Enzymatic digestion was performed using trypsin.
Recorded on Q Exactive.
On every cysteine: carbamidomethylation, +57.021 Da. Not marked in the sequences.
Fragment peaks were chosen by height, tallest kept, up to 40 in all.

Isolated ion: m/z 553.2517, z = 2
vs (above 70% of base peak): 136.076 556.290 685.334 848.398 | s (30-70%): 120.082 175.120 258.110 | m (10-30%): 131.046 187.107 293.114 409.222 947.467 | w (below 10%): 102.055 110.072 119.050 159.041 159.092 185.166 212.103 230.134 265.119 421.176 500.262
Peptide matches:
1. [Carbamyl]-DVYEFFSR	high, 90%
Modifications: carbamylation on the N-terminus; Molecular formula: C51H68N12O16; Calculated mass: 1104.4876 Da; Error: +1.1 ppm; Cleavages seen: 6 of 7
Ions assigned: 175.12 y1, 409.22 y3, 556.29 y4, 685.33 y5, 848.40 y6, 947.47 y7, 159.04 b1, 258.11 b2, 421.18 b3, 131.05 a1, 265.12 int(YE-CO), 293.11 int(YE), 102.06 imm(E), 120.08 imm(F), 136.08 imm(Y)